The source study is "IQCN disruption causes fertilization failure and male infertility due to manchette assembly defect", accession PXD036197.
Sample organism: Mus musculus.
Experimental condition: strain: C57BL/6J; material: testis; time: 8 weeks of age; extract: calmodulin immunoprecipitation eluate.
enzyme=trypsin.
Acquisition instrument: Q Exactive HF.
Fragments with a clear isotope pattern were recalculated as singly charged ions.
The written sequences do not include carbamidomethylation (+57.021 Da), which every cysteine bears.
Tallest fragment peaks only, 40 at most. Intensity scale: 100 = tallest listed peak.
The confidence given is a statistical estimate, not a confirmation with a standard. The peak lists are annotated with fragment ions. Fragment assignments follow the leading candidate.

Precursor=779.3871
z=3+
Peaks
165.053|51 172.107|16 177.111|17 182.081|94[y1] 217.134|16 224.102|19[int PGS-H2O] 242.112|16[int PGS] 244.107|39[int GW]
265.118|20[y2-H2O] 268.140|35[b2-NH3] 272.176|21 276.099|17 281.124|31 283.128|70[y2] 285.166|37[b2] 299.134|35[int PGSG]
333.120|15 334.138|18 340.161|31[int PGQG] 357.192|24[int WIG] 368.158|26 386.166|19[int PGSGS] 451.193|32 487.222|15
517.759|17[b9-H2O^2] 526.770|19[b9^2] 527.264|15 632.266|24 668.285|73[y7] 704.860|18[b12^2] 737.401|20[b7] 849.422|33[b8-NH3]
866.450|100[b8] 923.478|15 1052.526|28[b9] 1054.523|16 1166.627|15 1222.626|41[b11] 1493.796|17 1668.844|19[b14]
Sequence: QRPGQGLEWIGWIFPGSGSTY
Confidence: 0.90
Formula: C109H154N28O30 | Mass error: +0.4 ppm | Matched intensity: 68% | Observed mass: 2335.139 Da